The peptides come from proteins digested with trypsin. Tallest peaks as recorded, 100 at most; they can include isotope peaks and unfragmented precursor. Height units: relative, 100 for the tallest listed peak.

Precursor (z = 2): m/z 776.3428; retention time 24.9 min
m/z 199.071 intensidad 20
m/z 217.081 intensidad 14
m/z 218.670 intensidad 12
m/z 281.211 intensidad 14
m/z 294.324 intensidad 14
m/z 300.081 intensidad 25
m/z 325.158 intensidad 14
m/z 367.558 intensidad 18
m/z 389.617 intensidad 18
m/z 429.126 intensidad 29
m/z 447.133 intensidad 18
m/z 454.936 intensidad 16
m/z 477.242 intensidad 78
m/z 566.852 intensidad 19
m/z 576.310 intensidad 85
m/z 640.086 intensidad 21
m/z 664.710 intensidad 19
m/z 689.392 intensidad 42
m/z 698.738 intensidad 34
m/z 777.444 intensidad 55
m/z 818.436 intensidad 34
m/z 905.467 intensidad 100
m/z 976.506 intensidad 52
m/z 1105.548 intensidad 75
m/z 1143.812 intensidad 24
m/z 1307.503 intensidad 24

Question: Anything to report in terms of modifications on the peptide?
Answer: None to report.

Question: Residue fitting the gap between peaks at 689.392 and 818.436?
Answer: The difference is 129.044, which corresponds to glutamate (E), residue mass 129.043.

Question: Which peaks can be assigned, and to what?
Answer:
477.242 → y(5)
576.310 → y(6) +V
689.392 → y(7) +I
818.436 → y(8) +E
905.467 → y(9) +S
976.506 → y(10) +A
1105.548 → y(11) +E
447.133 → b(4)
300.081 → b(3)-H2O
429.126 → b(4)-H2O
199.071 → internal SE-H2O
217.081 → internal SE

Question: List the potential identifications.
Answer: DDSEEASEIVGTSGR [0.99]